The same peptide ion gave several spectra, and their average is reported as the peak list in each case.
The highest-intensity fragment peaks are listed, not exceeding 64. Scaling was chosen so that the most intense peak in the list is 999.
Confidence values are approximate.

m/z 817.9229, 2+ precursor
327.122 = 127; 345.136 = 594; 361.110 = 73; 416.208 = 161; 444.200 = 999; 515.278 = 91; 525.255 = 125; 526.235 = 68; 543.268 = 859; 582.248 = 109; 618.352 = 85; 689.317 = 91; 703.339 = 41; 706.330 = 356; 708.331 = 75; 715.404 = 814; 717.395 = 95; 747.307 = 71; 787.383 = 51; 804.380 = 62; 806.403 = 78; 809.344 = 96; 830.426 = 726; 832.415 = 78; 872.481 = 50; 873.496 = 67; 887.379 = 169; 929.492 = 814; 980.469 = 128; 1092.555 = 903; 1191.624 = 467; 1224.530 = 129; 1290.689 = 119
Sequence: DTQVVYVDPTTGALR - 0.99
Elemental formula: C71H115N19O25
Calculated monoisotopic mass: 1633.8312 Da
Backbone bonds with an ion: 7 of 14
Assigned peaks: 444.200 b4, 1092.555 y10, 543.268 b5, 715.404 y7, 929.492 y9, 830.426 y8, 345.136 b3, 1191.624 y11, 706.330 b6, 416.208 a4, 327.122 b3-H2O, 525.255 b5-H2O, 1290.689 y12, 515.278 a5, 618.352 y6, 787.383 b7-H2O

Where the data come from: Sample organism: Zea mays. Which fragmentation method? CID.